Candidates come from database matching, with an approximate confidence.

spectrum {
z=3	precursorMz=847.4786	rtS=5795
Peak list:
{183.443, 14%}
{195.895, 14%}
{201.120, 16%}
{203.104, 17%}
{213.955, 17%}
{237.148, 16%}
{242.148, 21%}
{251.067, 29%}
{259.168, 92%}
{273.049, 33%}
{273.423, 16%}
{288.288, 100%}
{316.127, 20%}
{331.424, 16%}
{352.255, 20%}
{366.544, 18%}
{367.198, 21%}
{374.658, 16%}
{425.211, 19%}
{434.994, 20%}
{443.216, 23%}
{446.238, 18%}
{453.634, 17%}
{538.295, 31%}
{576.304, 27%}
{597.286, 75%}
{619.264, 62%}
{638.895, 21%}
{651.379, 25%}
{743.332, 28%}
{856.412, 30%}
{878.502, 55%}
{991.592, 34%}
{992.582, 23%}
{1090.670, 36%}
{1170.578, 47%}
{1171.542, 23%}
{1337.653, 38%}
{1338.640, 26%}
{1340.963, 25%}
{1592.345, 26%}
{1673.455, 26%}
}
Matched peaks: 425.211 [y3], 538.295 [y4], 651.379 [y5], 878.502 [y7], 991.592 [y8], 1090.670 [y9], 576.304 [b10++], 1337.653 [b12]
Possible peptides:
1. [Gln->pyro-Glu]-QRVDNIEVLTADIVINLLLSYR	0.90
Modifications: cyclisation to pyroglutamate on the N-terminus; Monoisotopic mass: 2539.4010 Da; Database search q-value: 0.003; Source protein: mitogen-activated protein kinase kinase kinase (MAP3K5, A0A8C0M897); Position in protein: 293-314; Organism: Canis lupus

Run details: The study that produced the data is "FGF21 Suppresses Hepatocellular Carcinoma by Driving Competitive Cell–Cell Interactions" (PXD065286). Biological source: Canis lupus familiaris. Sample conditions: strain: MDCK; material: cells; genotype: FLAG-tagged ASK1 stable expression with tetracycline-inducible Scrib shRNA; extract: biotin switch, anti-FLAG immunoprecipitation of ASK1, trypsin digest. The peptides result from digestion with trypsin. What were the spectra measured on? Q Exactive.